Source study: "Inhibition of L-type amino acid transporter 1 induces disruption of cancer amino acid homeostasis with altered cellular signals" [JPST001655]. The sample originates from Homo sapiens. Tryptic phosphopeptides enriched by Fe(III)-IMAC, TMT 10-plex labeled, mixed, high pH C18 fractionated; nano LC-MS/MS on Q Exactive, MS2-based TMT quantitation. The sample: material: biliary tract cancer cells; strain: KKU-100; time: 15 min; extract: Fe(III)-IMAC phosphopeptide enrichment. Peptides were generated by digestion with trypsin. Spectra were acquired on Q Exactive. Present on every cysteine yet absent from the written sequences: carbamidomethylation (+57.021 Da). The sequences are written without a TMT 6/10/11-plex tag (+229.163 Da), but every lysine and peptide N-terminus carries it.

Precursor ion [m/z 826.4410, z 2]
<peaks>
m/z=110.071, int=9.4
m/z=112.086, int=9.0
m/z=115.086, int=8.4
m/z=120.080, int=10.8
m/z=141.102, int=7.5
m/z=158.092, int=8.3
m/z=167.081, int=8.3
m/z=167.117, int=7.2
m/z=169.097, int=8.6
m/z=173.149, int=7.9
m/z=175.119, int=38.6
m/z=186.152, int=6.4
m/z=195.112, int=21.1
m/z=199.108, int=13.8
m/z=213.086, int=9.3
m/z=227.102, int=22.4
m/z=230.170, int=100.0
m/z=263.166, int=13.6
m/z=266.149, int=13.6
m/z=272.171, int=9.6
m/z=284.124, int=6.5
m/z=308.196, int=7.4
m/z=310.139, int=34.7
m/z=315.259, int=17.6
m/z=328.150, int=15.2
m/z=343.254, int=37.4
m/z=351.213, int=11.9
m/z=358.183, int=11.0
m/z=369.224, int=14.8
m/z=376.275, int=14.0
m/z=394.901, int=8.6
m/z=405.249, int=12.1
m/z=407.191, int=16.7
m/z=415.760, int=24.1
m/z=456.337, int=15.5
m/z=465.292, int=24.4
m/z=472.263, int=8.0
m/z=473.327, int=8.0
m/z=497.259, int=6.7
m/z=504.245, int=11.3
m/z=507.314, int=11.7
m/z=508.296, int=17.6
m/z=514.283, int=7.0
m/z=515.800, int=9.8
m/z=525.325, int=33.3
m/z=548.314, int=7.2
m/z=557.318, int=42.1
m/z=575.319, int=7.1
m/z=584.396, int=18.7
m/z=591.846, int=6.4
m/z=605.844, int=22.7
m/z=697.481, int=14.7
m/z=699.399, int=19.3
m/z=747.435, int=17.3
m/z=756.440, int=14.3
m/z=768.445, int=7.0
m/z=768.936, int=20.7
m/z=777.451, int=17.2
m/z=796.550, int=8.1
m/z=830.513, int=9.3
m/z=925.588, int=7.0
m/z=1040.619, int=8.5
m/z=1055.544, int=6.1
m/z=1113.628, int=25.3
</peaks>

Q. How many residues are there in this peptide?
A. Peptide length = 12 residues.

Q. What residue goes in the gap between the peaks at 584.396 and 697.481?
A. They sit 113.085 apart, and that matches leucine or isoleucine (L/I) (residue mass 113.084).

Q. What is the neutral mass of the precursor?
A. 1650.867 Da = 2 × (m/z − 1.00728).

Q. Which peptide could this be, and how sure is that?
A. LLQLVEDRGS[+79.9663]GR - 99%

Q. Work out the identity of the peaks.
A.
R-NH3 immonium	112.086
y1-NH3	158.092
y1	175.119
cleaved tag	230.170
a1	315.259
b1	343.254
y4-H3PO4	358.183
b2	456.337
y5-H3PO4	514.283
b3	584.396
b4	697.481
p-H3PO4^2	777.451
b5	796.550
b6	925.588
b7	1040.619

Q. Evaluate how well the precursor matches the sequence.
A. The calculated m/z comes out at 826.4401, for an error of +1.0 ppm.

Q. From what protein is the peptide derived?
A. Probable ATP-dependent RNA helicase DDX5 (DDX5, P17844), residues 471 to 482.

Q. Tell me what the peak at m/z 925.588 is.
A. m/z 925.588 represents b6, namely the first 6 residues (LLQLVE), charge 1+.